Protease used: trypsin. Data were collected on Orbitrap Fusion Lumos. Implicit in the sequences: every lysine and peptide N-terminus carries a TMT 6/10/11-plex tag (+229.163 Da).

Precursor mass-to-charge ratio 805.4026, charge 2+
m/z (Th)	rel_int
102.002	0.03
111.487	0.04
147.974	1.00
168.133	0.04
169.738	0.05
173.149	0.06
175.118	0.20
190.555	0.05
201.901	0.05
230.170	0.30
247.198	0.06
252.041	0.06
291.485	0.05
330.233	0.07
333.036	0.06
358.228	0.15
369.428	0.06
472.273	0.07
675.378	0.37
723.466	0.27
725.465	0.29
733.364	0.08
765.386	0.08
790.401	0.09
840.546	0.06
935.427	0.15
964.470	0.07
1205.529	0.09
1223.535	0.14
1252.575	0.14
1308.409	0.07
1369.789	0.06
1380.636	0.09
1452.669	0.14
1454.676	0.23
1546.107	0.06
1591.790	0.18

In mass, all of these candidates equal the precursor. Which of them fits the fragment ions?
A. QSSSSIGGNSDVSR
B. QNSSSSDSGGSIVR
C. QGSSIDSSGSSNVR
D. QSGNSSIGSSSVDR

(B)
Ion matches (b and y): 3 for A, 10 for B, 3 for C and 4 for D.

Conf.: high, 99%
Explained peaks: y(1) at 175.12 | cleaved tag at 230.17 | a(1) at 330.23 | b(1) at 358.23 | b(2) at 472.27 | y(7) at 675.38 | b(5) at 733.36 | y(8) at 790.40 | b(7) at 935.43 | y(10) at 964.47 | b(11)-H2O at 1205.53 | b(11) at 1223.54 | y(13) at 1252.58